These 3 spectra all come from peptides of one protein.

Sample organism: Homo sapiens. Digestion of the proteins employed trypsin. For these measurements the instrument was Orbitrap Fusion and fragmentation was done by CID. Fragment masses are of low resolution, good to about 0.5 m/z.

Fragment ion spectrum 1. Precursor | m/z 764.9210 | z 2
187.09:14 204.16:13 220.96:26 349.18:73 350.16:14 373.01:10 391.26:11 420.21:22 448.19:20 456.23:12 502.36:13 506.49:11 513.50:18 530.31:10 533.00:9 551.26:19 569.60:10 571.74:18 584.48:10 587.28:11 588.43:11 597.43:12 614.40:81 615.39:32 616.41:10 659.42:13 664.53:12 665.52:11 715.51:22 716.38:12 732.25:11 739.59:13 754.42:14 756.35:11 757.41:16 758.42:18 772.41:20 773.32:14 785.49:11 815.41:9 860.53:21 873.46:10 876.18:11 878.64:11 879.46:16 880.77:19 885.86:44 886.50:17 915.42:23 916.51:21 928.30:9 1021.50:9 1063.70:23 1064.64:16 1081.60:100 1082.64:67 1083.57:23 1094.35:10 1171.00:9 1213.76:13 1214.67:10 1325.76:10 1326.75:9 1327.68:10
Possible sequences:
* GYQVPVLGTPSLLGQ | secure
Explained peaks:
| m/z | ion |
|---|---|
| 187.09 | y(2)-NH3 |
| 204.16 | y(2) |
| 220.96 | b(2) |
| 349.18 | b(3) |
| 350.16 | b(3) M+1 |
| 420.21 | a(4) |
| 448.19 | b(4) |
| 614.40 | y(6) |
| 615.39 | y(6) M+1 |
| 715.51 | y(7) |
| 716.38 | y(7) M+1 |
| 754.42 | y(8)-H2O |
| 757.41 | b(7) |
| 772.41 | y(8) |
| 885.86 | y(9) |
| 915.42 | b(9) |
| 1081.60 | y(11) |
| 1082.64 | y(11) M+1 |
| 1325.76 | b(13) |
| 1326.75 | b(13) M+1 |

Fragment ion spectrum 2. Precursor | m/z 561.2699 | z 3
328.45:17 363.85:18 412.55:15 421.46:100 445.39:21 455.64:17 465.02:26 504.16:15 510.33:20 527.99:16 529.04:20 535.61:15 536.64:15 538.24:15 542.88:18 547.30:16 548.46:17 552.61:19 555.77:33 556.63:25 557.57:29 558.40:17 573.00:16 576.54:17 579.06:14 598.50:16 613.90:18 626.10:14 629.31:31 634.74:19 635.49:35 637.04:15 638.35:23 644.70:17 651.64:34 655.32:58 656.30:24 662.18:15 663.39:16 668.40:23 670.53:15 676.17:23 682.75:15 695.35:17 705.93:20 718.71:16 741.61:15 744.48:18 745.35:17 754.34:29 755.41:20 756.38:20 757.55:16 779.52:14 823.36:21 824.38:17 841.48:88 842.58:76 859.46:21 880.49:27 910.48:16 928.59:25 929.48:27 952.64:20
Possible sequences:
* C[+57.0215]HQNDVSPDALIANK | secure
Explained peaks:
| m/z | ion |
|---|---|
| 421.46 | y(8)^2+ or b(7)^2+ |
| 445.39 | y(4) |
| 465.02 | y(9)^2+ |
| 558.40 | y(5) |
| 629.31 | y(12)^2+ or y(6) |
| 655.32 | b(5) |
| 656.30 | b(5) M+1 |
| 676.17 | b(12)^2+ |
| 744.48 | y(7) |
| 754.34 | b(6) |
| 841.48 | y(8) or b(7) |
| 928.59 | y(9) |

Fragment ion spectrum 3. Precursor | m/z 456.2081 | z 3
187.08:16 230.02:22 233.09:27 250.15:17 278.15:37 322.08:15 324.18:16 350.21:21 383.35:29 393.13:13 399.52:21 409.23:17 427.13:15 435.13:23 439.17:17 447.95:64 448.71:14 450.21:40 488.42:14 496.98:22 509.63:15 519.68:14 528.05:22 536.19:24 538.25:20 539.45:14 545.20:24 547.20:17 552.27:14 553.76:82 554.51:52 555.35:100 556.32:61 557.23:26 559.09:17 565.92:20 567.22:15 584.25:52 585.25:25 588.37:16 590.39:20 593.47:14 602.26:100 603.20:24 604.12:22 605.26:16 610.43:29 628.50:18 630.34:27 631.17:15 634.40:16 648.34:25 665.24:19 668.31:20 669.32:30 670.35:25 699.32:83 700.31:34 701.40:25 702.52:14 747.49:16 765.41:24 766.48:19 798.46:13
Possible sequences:
* GHEYDPINYMK | secure
Explained peaks:
| m/z | ion |
|---|---|
| 278.15 | y(2) |
| 324.18 | b(3) |
| 350.21 | b(6)^2+ |
| 383.35 | y(6)^2+ |
| 450.21 | precursor-H2O^3+ |
| 538.25 | y(4)-NH3 |
| 545.20 | b(9)^2+ |
| 555.35 | y(4) |
| 584.25 | b(5)-H2O |
| 585.25 | b(5)-H2O M+1 |
| 602.26 | b(5) |
| 603.20 | b(5) M+1 |
| 668.31 | y(5) |
| 699.32 | b(6) |
| 700.31 | b(6) M+1 |
| 765.41 | y(6) |

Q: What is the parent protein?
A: E3 ubiquitin-protein ligase RBBP6 (RBBP6, Q7Z6E9).